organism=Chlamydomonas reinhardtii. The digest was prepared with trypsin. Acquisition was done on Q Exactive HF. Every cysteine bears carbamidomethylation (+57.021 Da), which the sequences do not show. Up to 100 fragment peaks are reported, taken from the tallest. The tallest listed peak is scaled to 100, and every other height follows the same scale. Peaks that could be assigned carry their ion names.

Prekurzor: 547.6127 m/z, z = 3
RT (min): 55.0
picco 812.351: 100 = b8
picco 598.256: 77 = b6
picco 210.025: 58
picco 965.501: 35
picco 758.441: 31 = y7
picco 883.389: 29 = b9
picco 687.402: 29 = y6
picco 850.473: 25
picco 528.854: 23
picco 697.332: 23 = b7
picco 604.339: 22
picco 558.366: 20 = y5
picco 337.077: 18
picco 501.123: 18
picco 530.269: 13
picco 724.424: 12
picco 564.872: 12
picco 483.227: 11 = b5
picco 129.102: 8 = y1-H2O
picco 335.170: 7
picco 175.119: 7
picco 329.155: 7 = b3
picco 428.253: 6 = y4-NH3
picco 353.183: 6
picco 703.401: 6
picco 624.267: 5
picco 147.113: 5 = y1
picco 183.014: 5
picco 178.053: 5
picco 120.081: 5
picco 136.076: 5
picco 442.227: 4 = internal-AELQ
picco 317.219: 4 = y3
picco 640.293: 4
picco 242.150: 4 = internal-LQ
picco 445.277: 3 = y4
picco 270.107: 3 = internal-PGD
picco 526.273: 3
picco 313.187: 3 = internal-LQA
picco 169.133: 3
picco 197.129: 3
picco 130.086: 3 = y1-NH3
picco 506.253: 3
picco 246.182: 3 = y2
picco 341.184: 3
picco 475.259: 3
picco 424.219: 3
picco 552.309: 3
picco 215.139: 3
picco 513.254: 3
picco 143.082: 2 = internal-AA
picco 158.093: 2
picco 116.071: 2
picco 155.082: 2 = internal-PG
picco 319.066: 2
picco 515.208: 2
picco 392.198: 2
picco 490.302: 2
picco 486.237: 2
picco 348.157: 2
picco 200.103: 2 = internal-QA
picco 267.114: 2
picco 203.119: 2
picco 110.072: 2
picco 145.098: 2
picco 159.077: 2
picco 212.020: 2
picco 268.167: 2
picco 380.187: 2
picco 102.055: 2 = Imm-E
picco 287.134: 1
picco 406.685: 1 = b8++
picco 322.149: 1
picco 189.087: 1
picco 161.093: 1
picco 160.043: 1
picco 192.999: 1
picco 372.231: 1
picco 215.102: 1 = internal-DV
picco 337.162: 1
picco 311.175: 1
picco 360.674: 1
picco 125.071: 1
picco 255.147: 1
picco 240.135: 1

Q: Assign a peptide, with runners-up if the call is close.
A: DGRPGDVDAAELQAVK
ID confidence: 99%
Apparently also in the isolation window: STATANKDFVNTLTR (3+, m/z 546.95): y1 175.119, b2 189.087, y4 490.302, y5 604.339, y7 850.473, y8 965.501